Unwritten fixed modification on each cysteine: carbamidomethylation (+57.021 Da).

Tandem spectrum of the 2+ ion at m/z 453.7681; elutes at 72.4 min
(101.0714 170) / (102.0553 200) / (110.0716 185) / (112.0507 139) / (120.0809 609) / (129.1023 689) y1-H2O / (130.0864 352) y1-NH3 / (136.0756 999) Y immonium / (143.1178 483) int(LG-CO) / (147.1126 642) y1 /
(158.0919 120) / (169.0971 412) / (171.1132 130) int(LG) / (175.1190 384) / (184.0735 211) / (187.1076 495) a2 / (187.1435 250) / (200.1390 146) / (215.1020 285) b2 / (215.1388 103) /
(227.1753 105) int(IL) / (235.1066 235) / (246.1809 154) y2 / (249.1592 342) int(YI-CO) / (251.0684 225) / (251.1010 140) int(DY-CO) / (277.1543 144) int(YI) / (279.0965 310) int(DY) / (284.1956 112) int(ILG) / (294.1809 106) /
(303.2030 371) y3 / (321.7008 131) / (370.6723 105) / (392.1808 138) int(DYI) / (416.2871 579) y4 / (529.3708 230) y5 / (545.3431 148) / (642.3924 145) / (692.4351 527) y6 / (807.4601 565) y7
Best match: VDYILGVK
Confidence: high, 99%
Modified residues: none; Elemental formula: C43H71N9O12; Calculated mass: 905.5222 Da; Precursor mass error: -0.6 ppm; Explained intensity: 66%; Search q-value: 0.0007; Neutral mass: 905.522 Da; Order taken from the database: none

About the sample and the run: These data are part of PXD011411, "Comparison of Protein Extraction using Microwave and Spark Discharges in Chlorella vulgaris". Species: Chlorella vulgaris. Recorded for this sample: material: whole cells; treatment: spark discharge; extract: pellet; time: directly processed. enzyme=trypsin. Note that the data were acquired on Q Exactive with HCD fragmentation.